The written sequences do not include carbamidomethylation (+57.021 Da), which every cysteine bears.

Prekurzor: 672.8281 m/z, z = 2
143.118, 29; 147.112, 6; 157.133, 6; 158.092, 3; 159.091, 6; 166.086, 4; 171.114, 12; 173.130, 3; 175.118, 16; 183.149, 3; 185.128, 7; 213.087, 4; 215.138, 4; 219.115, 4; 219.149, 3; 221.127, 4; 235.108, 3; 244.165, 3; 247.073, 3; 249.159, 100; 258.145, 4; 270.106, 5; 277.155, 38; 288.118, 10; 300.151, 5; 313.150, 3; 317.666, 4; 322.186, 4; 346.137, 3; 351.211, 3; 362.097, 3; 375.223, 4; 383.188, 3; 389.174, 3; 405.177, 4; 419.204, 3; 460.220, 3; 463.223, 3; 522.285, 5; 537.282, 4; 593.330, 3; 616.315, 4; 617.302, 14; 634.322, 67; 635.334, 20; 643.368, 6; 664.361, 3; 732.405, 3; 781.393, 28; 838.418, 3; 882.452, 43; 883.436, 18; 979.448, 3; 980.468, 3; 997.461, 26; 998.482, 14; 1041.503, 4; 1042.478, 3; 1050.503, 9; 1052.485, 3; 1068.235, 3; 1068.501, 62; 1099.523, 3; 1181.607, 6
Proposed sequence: YLADTFPTNFR
Est. probability: 99%
Close rivals: nothing close
Modifications: none | Calculated monoisotopic mass: 1343.6510 Da | Mass error: -7.0 ppm | Bond coverage: 9 of 10 | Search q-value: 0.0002 | Termini: one end was not made by the enzyme
Interpreted peaks:
143.118, 29 = ?; 147.112, 6 = ?; 157.133, 6 = internal LA-CO; 158.092, 3 = y1-NH3; 159.091, 6 = ?; 166.086, 4 = ?; 171.114, 12 = ?; 173.130, 3 = ?; 175.118, 16 = y1; 183.149, 3 = ?; 185.128, 7 = internal LA; 213.087, 4 = ?; 215.138, 4 = ?; 219.115, 4 = ?; 219.149, 3 = ?; 221.127, 4 = ?; 235.108, 3 = ?; 244.165, 3 = ?; 247.073, 3 = ?; 249.159, 100 = a2; 258.145, 4 = ?; 270.106, 5 = internal ADT-H2O; 277.155, 38 = b2; 288.118, 10 = internal ADT; 300.151, 5 = ?; 313.150, 3 = internal PTN; 317.666, 4 = y5++; 322.186, 4 = y2; 346.137, 3 = ?; 351.211, 3 = ?; 362.097, 3 = ?; 375.223, 4 = ?; 383.188, 3 = ?; 389.174, 3 = ?; 405.177, 4 = ?; 419.204, 3 = y3-NH3; 460.220, 3 = internal FPTN; 463.223, 3 = b4; 522.285, 5 = ?; 537.282, 4 = y4; 593.330, 3 = ?; 616.315, 4 = y5-H2O; 617.302, 14 = y5-NH3; 634.322, 67 = y5; 635.334, 20 = ?; 643.368, 6 = ?; 664.361, 3 = ?; 732.405, 3 = ?; 781.393, 28 = y6; 838.418, 3 = ?; 882.452, 43 = y7; 883.436, 18 = ?; 979.448, 3 = y8-H2O; 980.468, 3 = ?; 997.461, 26 = y8; 998.482, 14 = ?; 1041.503, 4 = ?; 1042.478, 3 = ?; 1050.503, 9 = y9-H2O; 1052.485, 3 = ?; 1068.235, 3 = ?; 1068.501, 62 = y9; 1099.523, 3 = ?; 1181.607, 6 = y10

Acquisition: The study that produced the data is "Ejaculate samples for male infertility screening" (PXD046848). Origin (species): Homo sapiens. The sample: material: seminal plasma; clinical group: healthy normozoospermic fertile. Protease for the digest: trypsin. These spectra were measured on Q Exactive HF.